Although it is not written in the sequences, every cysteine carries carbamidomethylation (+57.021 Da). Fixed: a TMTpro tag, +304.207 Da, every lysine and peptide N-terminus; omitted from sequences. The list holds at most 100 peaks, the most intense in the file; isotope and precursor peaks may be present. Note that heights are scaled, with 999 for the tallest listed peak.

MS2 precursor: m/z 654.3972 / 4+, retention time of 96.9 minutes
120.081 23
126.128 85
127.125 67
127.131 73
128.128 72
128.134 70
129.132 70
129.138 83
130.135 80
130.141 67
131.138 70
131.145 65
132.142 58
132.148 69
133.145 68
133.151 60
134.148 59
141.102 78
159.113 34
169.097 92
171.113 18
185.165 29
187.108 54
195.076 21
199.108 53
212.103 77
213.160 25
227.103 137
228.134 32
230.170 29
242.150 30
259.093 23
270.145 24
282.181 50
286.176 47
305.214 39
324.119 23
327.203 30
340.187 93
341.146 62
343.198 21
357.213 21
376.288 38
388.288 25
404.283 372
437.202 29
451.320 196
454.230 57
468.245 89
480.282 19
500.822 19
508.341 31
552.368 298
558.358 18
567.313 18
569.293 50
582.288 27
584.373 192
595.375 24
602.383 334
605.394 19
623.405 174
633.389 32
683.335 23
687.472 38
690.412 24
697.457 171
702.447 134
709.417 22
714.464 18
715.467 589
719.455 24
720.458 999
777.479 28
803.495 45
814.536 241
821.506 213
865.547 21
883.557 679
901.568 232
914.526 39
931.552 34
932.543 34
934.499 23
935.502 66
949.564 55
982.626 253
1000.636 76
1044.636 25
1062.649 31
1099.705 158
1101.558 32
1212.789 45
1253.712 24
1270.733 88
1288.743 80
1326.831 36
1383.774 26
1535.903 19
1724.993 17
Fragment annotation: y1 +K (451.320), y2 +T (552.368), y3 +A (623.405), y4 +P (720.458), y5 +T (821.506), y6 +Q (949.564), y7 +L (1062.649), y9 +PE (1288.743), b1 +V (404.283), b3 +PT (602.383), b4 +L (715.467), b5 +V (814.536), b6 +S (901.568), b7 +V (1000.636), b8 +V (1099.705), b9 +I (1212.789), b10 +N (1326.831), y3-H2O (605.394), y4-H2O (702.447), y5-H2O (803.495), y6-H2O (931.552), y6-NH3 (932.543), y7-H2O (1044.636), y9-H2O (1270.733), b3-H2O (584.373), b4-H2O (697.457), b6-H2O (883.557), b7-H2O (982.626), b12-NH3 (1535.903), a1 (376.288), a4 (687.472), int(PA-CO) (141.102), int(VS-CO) (159.113), int(PA) (169.097), int(PT-CO) (171.113), int(LV-CO) (185.165), int(VS) (187.108), int(PT) (199.108), int(NP) (212.103), int(LV) (213.160), int(PE) (227.103), int(IN) (228.134), int(LQ) (242.150), int(TPA) (270.145), int(VSV) (286.176), int(VIN) (327.203), int(PEL) (340.187), int(NPE) (341.146), int(LQT) (343.198), int(INPE) (454.230), int(PELQ) (468.245), int(PELQT) (569.293), tag ion (305.214), reporter ion (126.128), reporter ion (127.125), reporter ion (127.131), reporter ion (128.128), reporter ion (128.134), reporter ion (129.132), reporter ion (129.138), reporter ion (130.135), reporter ion (130.141), reporter ion (131.138), reporter ion (131.145), reporter ion (132.142), reporter ion (132.148), reporter ion (133.145), reporter ion (133.151), reporter ion (134.148)
Matches:
#1 VPTLVSVVINPELQTPATK	0.99
Mods: only the fixed ones; Formula: C107[13C]14H206N24[15N]4O34; Monoisotopic mass: 2613.5602 Da; Error: -0.2 ppm; Intensity explained: 91%; Bond coverage: 16 of 18; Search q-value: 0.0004; Source protein: Reelin (Reln, P58751); Organism: Rattus norvegicus; Precursor neutral mass: 2613.560 Da; Order not fixed by the main ion series: P2-T3, P11-E12

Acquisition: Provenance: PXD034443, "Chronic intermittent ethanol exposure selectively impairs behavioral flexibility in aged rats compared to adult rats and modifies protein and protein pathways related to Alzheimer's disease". This one is from Rattus norvegicus. Experimental condition: material: hippocampus; time: young adult (8 weeks old at start); tmt mix: ethanol gavage and water gavage rats; fraction: 19. Digestion enzyme: trypsin. Source instrument: Q Exactive HF.